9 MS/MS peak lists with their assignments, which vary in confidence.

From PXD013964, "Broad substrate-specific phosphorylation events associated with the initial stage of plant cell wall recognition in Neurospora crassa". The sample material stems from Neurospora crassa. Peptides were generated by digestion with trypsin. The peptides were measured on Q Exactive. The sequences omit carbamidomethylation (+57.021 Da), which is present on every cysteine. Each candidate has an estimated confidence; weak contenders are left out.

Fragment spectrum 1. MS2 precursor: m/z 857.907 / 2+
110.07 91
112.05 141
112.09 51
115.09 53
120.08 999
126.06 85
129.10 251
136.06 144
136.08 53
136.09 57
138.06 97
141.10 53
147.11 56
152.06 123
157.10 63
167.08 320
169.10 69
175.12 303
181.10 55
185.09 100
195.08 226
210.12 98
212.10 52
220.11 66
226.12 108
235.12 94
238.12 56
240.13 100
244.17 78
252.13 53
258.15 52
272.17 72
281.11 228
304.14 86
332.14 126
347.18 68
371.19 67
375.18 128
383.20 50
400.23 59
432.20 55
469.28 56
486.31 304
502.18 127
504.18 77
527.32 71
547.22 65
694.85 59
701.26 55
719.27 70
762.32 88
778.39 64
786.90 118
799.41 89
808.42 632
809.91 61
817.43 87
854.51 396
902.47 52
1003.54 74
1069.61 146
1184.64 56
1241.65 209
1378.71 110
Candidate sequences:
  AS(+79.97)PHGDSQPASIPITR as its M+1 isotope, 90%
PTMs: phosphorylation on S2
Molecular formula: C69H113N22O27P
Theoretical neutral mass: 1712.7883 Da
Matched intensity: 34%
Bond coverage: 7 of 15
Protein's organism: Neurospora crassa
Stretches of unproven order: A1-P3, S7-Q8, P9-I12, P13-T15
Annotated peaks:
808.42 → p-H3PO4 2+
854.51 → y8
486.31 → y4
175.12 → y1
1241.65 → y12
1069.61 → y10
375.18 → b4-H3PO4
1378.71 → y13
110.07 → immonium H
762.32 → b8-H3PO4
547.22 → b6-H3PO4
469.28 → y4-NH3
238.12 → b3-H3PO4
1184.64 → y11
432.20 → b5-H3PO4
112.09 → immonium R-NH3

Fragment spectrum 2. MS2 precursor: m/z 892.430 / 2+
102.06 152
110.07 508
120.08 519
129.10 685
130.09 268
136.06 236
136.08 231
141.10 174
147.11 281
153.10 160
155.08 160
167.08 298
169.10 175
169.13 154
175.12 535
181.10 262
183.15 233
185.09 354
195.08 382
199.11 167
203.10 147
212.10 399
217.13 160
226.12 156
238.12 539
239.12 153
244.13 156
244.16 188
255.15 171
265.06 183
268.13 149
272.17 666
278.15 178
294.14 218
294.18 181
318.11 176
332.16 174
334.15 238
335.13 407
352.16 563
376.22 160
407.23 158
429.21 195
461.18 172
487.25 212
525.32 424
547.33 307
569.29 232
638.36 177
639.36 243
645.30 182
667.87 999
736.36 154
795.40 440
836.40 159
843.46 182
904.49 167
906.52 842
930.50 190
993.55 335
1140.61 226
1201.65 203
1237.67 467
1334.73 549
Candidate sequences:
  NPGT(+79.97)PPFSPGLNPGVPR, 99%
PTMs: phosphorylation on T4
Molecular formula: C77H119N22O25P
Theoretical neutral mass: 1782.8454 Da
Matched intensity: 42%
Bond coverage: 10 of 16
Protein's organism: Neurospora crassa
Stretches of unproven order: N1-P2, G3-T4, P9-L11, P13-V15
Annotated peaks:
667.87 → y13 2+
906.52 → y9
272.17 → y2
352.16 → b4-H3PO4
1334.73 → y13
175.12 → y1
120.08 → immonium F
1237.67 → y12
525.32 → y5
212.10 → b2
195.08 → b2-NH3
993.55 → y10
639.36 → y6
1140.61 → y11
429.21 → internal-PPFS
332.16 → internal-PFS
255.15 → y2-NH3

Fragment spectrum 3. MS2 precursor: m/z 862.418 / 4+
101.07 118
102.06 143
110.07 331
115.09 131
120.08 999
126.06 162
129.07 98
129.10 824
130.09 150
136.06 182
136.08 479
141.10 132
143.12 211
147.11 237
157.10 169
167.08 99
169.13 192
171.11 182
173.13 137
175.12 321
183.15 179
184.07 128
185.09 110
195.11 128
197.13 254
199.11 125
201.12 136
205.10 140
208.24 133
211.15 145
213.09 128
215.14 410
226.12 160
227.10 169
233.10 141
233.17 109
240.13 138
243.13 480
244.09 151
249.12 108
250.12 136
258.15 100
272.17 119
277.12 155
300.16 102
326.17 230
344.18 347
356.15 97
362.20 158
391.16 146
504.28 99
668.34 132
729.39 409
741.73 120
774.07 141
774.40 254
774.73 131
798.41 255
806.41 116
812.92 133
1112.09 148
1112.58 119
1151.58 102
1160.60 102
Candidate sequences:
  LETMFENYPPPEEIKSPVATFKS(+79.97)PQAAAGSK as its M+2 isotope, 60%
  LETMFENYPPPEEIKS(+79.97)PVATFKSPQAAAGSK as its M+2 isotope, 15%
  LETMFENY(+79.97)PPPEEIKSPVATFKSPQAAAGSK as its M+2 isotope, 5%
Positional isomers that this scan does not fully resolve.
Annotated peaks (first sequence):
120.08 → immonium F
129.10 → y1-H2O
243.13 → b2
136.08 → immonium Y
215.14 → a2
729.39 → y8
344.18 → b3
798.41 → y9-H3PO4
774.40 → y22 3+ isotope
147.11 → y1
326.17 → b3-H2O
362.20 → y4
130.09 → y1-NH3
102.06 → immonium E
774.07 → y22 3+
101.07 → immonium Q
806.41 → y23 3+
1151.58 → y22-H2O 2+
1160.60 → y22 2+
504.28 → y6
356.15 → internal-PEE

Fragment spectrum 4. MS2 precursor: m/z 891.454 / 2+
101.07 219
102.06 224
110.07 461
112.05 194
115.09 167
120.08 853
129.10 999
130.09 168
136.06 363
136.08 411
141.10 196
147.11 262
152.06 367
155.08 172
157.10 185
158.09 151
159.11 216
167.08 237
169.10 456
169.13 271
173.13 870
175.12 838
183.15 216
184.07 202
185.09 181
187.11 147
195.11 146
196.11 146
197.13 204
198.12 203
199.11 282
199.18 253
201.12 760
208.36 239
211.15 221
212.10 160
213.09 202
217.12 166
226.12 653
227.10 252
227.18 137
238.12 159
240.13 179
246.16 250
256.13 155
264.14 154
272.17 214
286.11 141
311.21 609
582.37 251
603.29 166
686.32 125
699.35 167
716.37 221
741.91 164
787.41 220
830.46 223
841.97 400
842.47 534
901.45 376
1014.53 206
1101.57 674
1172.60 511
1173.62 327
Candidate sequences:
  TVLS(+79.97)KASLNALNNEAR as its M+1 isotope, 99%
PTMs: phosphorylation on S4
Molecular formula: C71H126N23O28P
Theoretical neutral mass: 1779.8880 Da
Matched intensity: 36%
Bond coverage: 10 of 15
Protein's organism: Neurospora crassa
Stretches of unproven order: T1-V2, L3-K5, N12-E14
Annotated peaks:
173.13 → a2
175.12 → y1
201.12 → b2
1101.57 → y10
842.47 → p-H3PO4 2+ isotope
1172.60 → y11
841.97 → p-H3PO4 2+
901.45 → y8
582.37 → b6-H3PO4
246.16 → y2
102.06 → immonium E
716.37 → y6
787.41 → y7
1014.53 → y9
699.35 → y6-NH3
603.29 → y5
741.91 → y14-H3PO4 2+
158.09 → y1-NH3

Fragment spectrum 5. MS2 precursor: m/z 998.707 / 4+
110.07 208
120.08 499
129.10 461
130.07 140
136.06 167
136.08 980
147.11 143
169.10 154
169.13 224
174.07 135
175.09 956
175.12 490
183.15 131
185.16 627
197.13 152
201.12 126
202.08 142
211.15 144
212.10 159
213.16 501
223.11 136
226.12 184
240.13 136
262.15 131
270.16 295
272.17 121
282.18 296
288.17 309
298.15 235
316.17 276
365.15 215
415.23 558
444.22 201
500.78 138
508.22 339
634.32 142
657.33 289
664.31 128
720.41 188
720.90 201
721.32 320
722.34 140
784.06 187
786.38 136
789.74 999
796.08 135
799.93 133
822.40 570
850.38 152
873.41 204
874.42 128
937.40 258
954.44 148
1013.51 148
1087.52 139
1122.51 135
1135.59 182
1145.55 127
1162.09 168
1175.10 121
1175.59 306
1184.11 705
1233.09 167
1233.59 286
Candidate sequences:
  YSNVSFIGAQRPHGT(+79.97)PDPVSAVGSLYSNASEGGVGM(+15.99)ER as its M+2 isotope, 20%
  YSNVS(+79.97)FIGAQRPHGTPDPVSAVGSLYSNASEGGVGM(+15.99)ER as its M+2 isotope, 20%
  YSNVSFIGAQRPHGT(+79.97)PDPVSAVGSLYSN(+0.98)ASEGGVGM(+15.99)ER as its M+1 isotope, 5%
  YSNVSFIGAQRPHGTPDPVSAVGSLY(+79.97)SNASEGGVGM(+15.99)ER as its M+2 isotope, 5%
Annotated peaks (first sequence):
136.08 → immonium Y
120.08 → immonium F
175.12 → y1
508.22 → y4
721.32 → y7
657.33 → y7-CH4SO
937.40 → y9
365.15 → b3
110.07 → immonium H
873.41 → b25 3+
444.22 → y4-CH4SO
850.38 → y8
954.44 → b17 2+
786.38 → y8-CH4SO
223.11 → a2
1122.51 → b21-H2O 2+
664.31 → y6

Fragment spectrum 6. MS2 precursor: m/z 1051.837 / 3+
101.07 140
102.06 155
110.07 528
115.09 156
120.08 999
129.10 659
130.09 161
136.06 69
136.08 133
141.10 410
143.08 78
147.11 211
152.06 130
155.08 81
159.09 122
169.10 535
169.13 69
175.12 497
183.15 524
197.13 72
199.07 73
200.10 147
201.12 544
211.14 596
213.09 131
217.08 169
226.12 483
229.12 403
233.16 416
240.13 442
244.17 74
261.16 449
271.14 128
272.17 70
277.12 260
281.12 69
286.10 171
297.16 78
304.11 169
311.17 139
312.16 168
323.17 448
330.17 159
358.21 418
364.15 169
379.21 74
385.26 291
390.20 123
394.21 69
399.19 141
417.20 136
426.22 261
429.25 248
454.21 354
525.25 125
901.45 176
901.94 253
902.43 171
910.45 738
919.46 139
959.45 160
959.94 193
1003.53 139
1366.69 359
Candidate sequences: unassigned

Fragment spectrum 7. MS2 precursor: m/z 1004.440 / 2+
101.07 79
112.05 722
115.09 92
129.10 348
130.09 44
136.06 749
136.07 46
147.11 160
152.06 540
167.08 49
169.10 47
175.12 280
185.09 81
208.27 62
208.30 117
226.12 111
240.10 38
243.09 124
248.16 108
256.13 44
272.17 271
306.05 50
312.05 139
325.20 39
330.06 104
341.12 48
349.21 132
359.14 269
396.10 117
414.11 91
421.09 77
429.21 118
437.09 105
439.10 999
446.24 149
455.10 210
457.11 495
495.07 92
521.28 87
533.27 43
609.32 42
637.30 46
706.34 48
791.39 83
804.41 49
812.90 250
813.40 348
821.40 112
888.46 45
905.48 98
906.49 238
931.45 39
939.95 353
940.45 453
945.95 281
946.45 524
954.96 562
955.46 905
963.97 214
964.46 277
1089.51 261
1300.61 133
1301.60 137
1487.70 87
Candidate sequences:
  AGSS(+79.97)PARPN(+0.98)GNQWASPSSR, 70%
  AGSS(+79.97)PARPNGNQWASPSSR as its M+1 isotope, 10%
  AGS(+79.97)SPARPNGNQWASPSSR as its M+1 isotope, 5%
Protein's organism: Neurospora crassa
Annotated peaks (first sequence):
955.46 → p-H3PO4 2+
813.40 → y15 2+
175.12 → y1
1089.51 → y10
446.24 → y4
1301.60 → y12
429.21 → y4-NH3
821.40 → b9-H3PO4
101.07 → a2
533.27 → y5
609.32 → b7-H3PO4

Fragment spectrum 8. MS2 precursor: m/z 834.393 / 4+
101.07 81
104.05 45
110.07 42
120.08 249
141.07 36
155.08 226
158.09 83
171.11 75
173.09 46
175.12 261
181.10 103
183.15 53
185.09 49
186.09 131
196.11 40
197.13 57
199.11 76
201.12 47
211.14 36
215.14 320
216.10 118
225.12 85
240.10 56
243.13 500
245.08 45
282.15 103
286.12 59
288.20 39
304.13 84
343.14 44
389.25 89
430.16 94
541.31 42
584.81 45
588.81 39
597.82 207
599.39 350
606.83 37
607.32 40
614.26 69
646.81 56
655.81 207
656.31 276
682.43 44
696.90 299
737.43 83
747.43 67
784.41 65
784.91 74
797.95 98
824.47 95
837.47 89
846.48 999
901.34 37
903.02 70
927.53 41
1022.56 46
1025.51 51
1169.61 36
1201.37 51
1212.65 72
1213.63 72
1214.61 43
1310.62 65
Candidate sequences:
  NADEMGDS(+79.97)VSDLSQLPTTPTISTRPGPTPLR as its M+1 isotope, 25%
  NADEMGDSVS(+79.97)DLSQLPTTPTISTRPGPTPLR as its M+1 isotope, 25%
  NADEMGDS(+79.97)VSDLSQ(+0.98)LPTTPTISTRPGPTPLR, 20%
  NADEMGDSVSDLS(+79.97)QLPTTPTISTRPGPTPLR as its M+1 isotope, 20%
Protein's organism: Neurospora crassa
Annotated peaks (first sequence):
846.48 → y16 2+
696.90 → y13 2+
175.12 → y1
186.09 → b2
797.95 → y15 2+
430.16 → b4
837.47 → y16-H2O 2+
158.09 → a2
737.43 → y7
101.07 → immonium Q
903.02 → y17 2+
747.43 → y14 2+
1201.37 → b11
104.05 → immonium M
541.31 → y10 2+
288.20 → y2
901.34 → b9-H3PO4

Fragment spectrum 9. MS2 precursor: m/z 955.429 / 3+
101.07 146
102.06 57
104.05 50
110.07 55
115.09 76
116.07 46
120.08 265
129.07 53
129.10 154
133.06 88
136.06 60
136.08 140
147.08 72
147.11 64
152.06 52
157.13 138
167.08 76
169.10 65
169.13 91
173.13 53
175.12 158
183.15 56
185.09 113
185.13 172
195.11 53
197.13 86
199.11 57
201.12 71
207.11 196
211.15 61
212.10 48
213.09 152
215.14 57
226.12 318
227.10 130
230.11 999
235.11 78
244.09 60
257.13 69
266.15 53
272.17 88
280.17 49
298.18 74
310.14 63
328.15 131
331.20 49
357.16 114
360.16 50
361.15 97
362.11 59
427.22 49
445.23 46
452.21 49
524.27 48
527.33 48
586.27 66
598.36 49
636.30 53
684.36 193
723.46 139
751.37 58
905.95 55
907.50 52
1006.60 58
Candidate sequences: no peptide assigned